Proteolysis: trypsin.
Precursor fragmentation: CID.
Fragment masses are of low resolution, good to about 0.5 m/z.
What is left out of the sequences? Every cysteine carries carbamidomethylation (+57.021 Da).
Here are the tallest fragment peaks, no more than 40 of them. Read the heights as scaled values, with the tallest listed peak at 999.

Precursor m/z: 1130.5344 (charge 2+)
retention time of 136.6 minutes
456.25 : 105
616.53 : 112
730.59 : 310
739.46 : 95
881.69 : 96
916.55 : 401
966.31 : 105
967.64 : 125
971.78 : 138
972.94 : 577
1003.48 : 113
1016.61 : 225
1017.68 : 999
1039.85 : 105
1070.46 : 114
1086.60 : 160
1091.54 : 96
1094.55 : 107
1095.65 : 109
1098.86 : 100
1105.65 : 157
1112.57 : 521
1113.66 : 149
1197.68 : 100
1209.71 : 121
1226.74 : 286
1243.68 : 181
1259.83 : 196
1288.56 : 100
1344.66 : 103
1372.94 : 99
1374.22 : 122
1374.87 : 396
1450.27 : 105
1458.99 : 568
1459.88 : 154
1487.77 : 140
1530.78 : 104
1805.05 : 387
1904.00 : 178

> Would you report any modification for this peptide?
Affirmative: a heavy SILAC label on K20.

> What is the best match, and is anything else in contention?
NNQVSDDLDEITWNLAGGYK[Label:13C(6)15N(2)] (0.99)

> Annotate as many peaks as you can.
- y6+, 616.53
- y7+ +N, 730.59
- y8+ +W, 916.55
- y9+ +T, 1017.68
- y11+ +EI, 1259.83
- y12+ +D, 1374.87
- y13+ +L, 1487.77
- y16+ +SDD, 1805.05
- y17+ +V, 1904.00
- y18++ +Q, 1016.61
- b4+, 456.25
- b11+, 1243.68
- b12+ +T, 1344.66
- b13+ +W, 1530.78
- b10-H2O+, 1112.57
- b11-NH3+, 1226.74
- b10-H2O+ isotope, 1113.66

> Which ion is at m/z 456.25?
Peak at m/z 456.25, assigned b4+: the first 4 residues (NNQV), charge 1+.

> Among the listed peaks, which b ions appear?
b4, b11, b12 and b13.

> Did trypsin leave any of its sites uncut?
The peptide contains none.